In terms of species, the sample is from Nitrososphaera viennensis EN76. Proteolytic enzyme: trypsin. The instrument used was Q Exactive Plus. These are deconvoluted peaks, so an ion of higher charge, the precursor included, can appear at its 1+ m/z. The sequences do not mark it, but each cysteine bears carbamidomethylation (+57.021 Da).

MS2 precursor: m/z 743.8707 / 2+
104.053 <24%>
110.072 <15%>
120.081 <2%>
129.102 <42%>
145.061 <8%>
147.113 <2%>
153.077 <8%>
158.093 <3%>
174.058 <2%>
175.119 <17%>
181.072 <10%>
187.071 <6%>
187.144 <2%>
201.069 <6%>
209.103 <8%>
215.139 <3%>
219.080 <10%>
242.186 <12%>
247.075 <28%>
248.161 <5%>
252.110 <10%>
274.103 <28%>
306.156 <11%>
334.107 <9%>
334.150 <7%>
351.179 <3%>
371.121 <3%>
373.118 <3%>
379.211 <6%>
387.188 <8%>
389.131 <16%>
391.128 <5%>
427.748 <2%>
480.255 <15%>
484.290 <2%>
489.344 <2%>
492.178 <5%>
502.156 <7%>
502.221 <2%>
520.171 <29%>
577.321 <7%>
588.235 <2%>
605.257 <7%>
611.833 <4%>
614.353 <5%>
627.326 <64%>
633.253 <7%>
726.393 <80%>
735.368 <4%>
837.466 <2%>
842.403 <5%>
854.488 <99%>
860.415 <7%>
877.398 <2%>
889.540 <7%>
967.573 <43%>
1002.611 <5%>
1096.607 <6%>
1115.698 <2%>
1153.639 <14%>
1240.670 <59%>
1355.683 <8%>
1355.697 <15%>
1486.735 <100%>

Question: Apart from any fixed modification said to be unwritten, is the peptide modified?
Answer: No modifications to list.

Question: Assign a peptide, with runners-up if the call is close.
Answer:
1) MDSGEIKVFTGFR (confidence 99%)

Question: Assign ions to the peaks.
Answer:
175.12 → y1
379.21 → y3
480.26 → y4
627.33 → y5
726.39 → y6
854.49 → y7
427.75 → y7^2
967.57 → y8
484.29 → y8^2
1096.61 → y9
1153.64 → y10
577.32 → y10^2
1240.67 → y11
1355.70 → y12
247.08 → b2
334.11 → b3
391.13 → b4
520.17 → b5
633.25 → b6
860.42 → b8
158.09 → y1-NH3
837.47 → y7-NH3
611.83 → y11-H2O^2
373.12 → b4-H2O
502.16 → b5-H2O
842.40 → b8-H2O
219.08 → a2
492.18 → a5
605.26 → a6
1486.74 → parent
145.06 → internal SG
187.07 → internal GE
242.19 → internal IK
274.10 → internal SGE
387.19 → internal SGEI
389.13 → internal DSGE
104.05 → imm M
120.08 → imm F

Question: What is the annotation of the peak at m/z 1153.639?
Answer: The peak at m/z 1153.639 is y10: the last 10 residues (GEIKVFTGFR), charge 1+.